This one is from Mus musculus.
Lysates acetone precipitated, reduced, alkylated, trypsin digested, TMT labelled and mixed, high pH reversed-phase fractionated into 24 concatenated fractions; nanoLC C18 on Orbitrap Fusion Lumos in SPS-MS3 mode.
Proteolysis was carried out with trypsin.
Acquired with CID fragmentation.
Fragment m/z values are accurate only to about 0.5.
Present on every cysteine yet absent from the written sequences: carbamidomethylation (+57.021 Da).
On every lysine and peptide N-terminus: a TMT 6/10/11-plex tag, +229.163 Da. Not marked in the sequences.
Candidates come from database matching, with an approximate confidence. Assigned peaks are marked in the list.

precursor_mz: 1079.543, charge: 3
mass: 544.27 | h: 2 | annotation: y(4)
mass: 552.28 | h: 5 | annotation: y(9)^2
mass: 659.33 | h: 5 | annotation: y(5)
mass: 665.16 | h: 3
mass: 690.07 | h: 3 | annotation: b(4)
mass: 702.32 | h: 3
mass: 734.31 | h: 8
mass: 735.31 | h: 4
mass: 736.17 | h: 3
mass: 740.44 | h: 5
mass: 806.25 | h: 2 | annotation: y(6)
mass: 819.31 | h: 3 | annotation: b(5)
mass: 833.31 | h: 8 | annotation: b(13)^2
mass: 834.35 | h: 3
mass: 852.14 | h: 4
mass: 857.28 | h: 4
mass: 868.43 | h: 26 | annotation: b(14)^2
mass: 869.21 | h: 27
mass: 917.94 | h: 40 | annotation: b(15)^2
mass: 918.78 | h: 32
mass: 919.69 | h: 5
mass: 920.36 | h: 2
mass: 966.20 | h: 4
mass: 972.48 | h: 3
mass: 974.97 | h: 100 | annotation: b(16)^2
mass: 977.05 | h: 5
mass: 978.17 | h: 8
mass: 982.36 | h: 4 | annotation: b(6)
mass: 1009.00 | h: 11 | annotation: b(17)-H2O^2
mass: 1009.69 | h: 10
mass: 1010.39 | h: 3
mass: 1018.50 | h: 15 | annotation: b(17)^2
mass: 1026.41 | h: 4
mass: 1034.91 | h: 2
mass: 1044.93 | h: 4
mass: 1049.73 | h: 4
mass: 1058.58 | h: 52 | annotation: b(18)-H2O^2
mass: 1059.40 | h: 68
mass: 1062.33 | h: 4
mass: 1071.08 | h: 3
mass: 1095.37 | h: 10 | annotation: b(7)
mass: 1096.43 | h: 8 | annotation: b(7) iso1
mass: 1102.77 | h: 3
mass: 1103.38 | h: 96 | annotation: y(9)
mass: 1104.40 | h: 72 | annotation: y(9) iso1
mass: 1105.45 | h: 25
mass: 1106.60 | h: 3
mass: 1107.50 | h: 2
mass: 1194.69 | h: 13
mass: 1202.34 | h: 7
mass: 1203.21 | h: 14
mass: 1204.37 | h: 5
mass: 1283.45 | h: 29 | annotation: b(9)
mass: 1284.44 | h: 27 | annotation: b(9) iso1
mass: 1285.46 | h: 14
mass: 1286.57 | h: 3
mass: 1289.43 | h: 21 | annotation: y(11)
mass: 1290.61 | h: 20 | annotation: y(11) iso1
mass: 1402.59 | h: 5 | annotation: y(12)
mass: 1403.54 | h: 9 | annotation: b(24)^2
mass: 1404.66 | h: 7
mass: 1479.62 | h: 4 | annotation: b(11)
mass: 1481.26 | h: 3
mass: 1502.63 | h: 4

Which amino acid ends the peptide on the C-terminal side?
R = arginine.

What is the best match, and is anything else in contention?
EMAEEYLGMPVANAVISVPAEFDLQQR (firm)

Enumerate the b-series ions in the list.
b4, b5, b6, b7, b9, b11, b13, b14, b15, b16, b17 and b24.

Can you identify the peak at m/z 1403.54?
The m/z 1403.54 peak is b(24)^2, meaning the first 24 residues (EMAEEYLGMPVANAVISVPAEFDL), charge 2+.

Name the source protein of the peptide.
Heat shock 70 kDa protein 13 (Hspa13, Q8BM72), residues 157 to 183.